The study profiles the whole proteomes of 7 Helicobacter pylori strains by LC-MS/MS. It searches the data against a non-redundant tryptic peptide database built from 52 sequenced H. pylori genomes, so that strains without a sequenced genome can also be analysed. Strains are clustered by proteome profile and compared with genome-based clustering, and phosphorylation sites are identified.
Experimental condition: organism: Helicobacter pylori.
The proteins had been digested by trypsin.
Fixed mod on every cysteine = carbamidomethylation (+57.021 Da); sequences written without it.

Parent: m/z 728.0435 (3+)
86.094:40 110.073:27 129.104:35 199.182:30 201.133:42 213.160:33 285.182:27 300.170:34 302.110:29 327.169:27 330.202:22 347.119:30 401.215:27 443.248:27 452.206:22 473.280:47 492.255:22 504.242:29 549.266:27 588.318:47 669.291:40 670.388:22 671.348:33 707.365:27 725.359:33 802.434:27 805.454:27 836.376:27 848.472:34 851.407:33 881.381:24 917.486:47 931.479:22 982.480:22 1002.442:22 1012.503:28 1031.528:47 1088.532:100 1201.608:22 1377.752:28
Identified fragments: y4 (473.280) | y5 +D (588.318) | y7 +TI (802.434) | y8 +D (917.486) | y10 +GG (1031.528) | y11 +G (1088.532) | y12 +I (1201.608) | b8-NH3 (851.407) | immonium L/I (86.094)
Plausible peptides:
* IANTYAFSLIGGGDTIDAINR [90%]
PTMs: none
Formula: C96H152N26O32
Intensity explained: 32%
Bond coverage: 7 of 20
Species: Helicobacter pylori
Neutral mass: 2181.109 Da
Residues whose order the peaks leave open: I1-L9, T15-I16, A18-R21